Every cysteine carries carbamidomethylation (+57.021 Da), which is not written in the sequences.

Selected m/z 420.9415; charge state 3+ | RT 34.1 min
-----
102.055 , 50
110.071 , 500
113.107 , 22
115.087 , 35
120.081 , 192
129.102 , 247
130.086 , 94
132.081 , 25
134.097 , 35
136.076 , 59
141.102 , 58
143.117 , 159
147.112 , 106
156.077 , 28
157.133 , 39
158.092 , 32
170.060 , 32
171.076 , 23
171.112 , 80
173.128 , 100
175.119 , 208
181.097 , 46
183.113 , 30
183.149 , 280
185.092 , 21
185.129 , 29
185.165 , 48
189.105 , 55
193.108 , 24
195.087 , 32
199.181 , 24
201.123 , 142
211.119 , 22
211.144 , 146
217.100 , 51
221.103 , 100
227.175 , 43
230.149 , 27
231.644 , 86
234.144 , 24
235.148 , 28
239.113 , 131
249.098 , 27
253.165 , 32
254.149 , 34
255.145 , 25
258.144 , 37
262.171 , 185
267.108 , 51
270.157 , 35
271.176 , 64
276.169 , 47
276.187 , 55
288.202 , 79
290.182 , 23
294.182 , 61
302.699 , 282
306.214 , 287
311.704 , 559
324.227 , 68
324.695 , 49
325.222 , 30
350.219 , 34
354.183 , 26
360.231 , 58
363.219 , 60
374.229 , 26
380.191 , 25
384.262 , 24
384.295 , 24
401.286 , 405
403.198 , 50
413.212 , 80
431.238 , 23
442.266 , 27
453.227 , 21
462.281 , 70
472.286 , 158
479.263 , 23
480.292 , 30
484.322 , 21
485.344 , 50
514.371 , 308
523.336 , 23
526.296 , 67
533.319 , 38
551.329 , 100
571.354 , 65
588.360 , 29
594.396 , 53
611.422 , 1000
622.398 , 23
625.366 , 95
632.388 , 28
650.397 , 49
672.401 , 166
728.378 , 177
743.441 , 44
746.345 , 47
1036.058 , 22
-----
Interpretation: HTKLAVPIILR [0.99]
Calculated monoisotopic mass: 1259.8078 Da | Mass error: -4.0 ppm | Bond coverage: 8 of 10 | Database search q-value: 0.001 | Neutral mass: 1259.803 Da | Order taken from the database: H1-T2, K3-L4
Explained peaks:
| m/z | ion |
|---|---|
| 110.071 | immonium H |
| 143.117 | internal AV-CO |
| 157.133 | internal LA-CO |
| 158.092 | y1-NH3 |
| 171.112 | internal AV |
| 175.119 | y1 |
| 183.149 | internal PI-CO |
| 185.129 | internal LA |
| 199.181 | internal II-CO |
| 211.119 | a2 |
| 211.144 | internal PI |
| 221.103 | b2-H2O |
| 227.175 | internal II |
| 230.149 | internal TK |
| 231.644 | b4-H2O++ |
| 239.113 | b2 |
| 271.176 | y2-NH3 |
| 276.169 | b5++ |
| 288.202 | y2 |
| 306.214 | y5++ |
| 324.227 | internal PII |
| 374.229 | b7++ |
| 384.262 | y3-NH3 |
| 401.286 | y3 |
| 462.281 | b4-H2O |
| 480.292 | b4 |
| 514.371 | y4 |
| 523.336 | a5 |
| 533.319 | b5-H2O |
| 551.329 | b5 |
| 594.396 | y5-NH3 |
| 611.422 | y5 |
| 622.398 | a6 |
| 632.388 | b6-H2O |
| 650.397 | b6 |

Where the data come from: Proteolysis: trypsin. Which instrument? Q Exactive HF-X.